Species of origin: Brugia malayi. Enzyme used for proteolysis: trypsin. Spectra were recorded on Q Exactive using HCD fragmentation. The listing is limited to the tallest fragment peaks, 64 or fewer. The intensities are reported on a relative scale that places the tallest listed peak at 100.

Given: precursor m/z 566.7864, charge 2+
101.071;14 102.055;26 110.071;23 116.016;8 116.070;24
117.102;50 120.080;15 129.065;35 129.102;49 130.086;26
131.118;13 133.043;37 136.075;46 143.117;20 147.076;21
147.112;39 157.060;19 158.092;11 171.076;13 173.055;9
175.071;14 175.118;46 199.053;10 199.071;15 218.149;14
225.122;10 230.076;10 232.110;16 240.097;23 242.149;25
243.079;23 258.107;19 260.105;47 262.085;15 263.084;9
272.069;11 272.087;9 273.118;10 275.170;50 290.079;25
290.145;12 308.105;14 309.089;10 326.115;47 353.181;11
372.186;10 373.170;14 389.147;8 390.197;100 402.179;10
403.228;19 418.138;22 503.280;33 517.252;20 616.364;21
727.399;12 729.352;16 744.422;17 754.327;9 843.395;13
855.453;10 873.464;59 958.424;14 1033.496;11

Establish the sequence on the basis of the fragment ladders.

The precursor's neutral mass is 1131.558 Da, given m/z 566.7864 and charge 2+.

y ladder from the C-terminus, baseline water + proton = 19.018:
y1 147.112: +128.094 = K
y2 218.149: +71.037 = A
y3 275.170: +57.021 = G
y4 390.197: +115.027 = perhaps D
y5 503.280: +113.083 = L/I
y6 616.364: +113.084 = L/I
y7 744.422: +128.058 = Q
y8 873.464: +129.042 = E
y9 1033.496: +160.032 = C(+57.02)
Last y ion to MH+: 99.07 = V

b series, N-terminal end first, starting from the mass of a proton (1.007):
b2 260.105: +259.098 = a gap, perhaps C(+57.02) + V, or M + Q
b3 389.147: +129.042 = E

That gives VC[Carbamidomethyl]EQLL<115.027>GAK; these steps do not settle the rest. Leu and Ile weigh the same, so both are written L.

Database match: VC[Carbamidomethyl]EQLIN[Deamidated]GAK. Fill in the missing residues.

115.027 = N[Deamidated] (calculated 115.027)
Calculated mass 1131.559 Da; observed 1131.558 Da.

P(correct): 99%
Peak identities: 101.071 imm(Q) | 102.055 imm(E) | 129.102 y1-H2O | 130.086 y1-NH3 | 133.043 imm(C(cam)) | 147.112 y1 | 218.149 y2 | 232.110 a2 | 260.105 b2 | 275.170 y3 | 372.186 y4-H2O | 373.170 y4-NH3 | 389.147 b3 | 390.197 y4 | 418.138 C[Carbamidomethyl]EQ internal | 503.280 y5 | 517.252 y9²⁺ | 616.364 y6 | 727.399 y7-NH3 | 744.422 y7 | 855.453 y8-H2O | 873.464 y8 | 1033.496 y9